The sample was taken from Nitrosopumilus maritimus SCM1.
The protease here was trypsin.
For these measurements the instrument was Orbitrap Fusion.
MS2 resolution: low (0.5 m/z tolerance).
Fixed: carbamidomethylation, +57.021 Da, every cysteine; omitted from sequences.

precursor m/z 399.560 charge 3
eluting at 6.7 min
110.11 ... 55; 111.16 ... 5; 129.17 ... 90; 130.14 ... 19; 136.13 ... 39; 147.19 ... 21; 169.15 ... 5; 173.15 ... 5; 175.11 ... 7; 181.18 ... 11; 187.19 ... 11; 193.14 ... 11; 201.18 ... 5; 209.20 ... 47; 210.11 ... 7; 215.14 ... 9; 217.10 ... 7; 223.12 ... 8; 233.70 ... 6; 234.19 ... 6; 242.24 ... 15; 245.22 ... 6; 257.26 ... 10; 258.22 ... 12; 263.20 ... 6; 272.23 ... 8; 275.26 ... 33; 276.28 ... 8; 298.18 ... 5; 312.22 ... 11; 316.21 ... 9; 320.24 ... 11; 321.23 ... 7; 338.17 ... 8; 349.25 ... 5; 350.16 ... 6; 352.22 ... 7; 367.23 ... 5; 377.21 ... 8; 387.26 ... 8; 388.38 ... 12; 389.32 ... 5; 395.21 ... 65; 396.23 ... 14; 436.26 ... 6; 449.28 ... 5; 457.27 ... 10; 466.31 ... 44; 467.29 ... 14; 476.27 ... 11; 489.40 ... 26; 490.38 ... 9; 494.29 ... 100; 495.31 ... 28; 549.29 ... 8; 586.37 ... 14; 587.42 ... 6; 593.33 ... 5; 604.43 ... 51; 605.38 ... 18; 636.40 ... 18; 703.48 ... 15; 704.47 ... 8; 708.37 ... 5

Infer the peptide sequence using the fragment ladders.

The precursor appears at m/z 399.560 with charge 3+; its neutral mass is 1195.658 Da.

y series read C-terminus first; origin at water plus a proton (19.018):
y1 147.19: +128.17 = K/Q
y2 275.26: +128.07 = K/Q
y3 388.38: +113.12 = L/I
y4 489.40: +101.02 = T
y5 604.43: +115.03 = D
y6 703.48: +99.05 = V
From the last y ion to the whole peptide (MH+): 493.19 = an unassigned stretch

b ladder, read from the N-terminal end, beginning with a proton (1.007):
b2 209.20: +208.19 = a gap that could be A + H
b3 338.17: +128.97 = E
b4 395.21: +57.04 = G
b5 494.29: +99.08 = V
b6 593.33: +99.04 = V
b7 708.37: +115.04 = D

Sequence with mass gaps: [208.19]EGVVDTL(K/Q)(K/Q). L stands for leucine or isoleucine, which have the same mass.

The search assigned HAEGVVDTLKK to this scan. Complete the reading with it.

HA accounts for the 208.19 gap (calc. 208.096).
Calculated mass 1195.656 Da; observed 1195.658 Da.

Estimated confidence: confident
Fragment annotation:
147.19  y_1
275.26  y_2
388.38  y_3
489.40  y_4
245.22  y_4²⁺
604.43  y_5
703.48  y_6
352.22  y_6²⁺
209.20  b_2
338.17  b_3
395.21  b_4
494.29  b_5
593.33  b_6
708.37  b_7
129.17  y_1-H2O
257.26  y_2-H2O
258.22  y_2-NH3
586.37  y_5-H2O
320.24  b_3-H2O
377.21  b_4-H2O
476.27  b_5-H2O
181.18  a_2
367.23  a_4
110.11  H immonium
396.23  b_4 iso1
490.38  y_4 iso1
495.31  b_5 iso1
605.38  y_5 iso1
704.47  y_6 iso1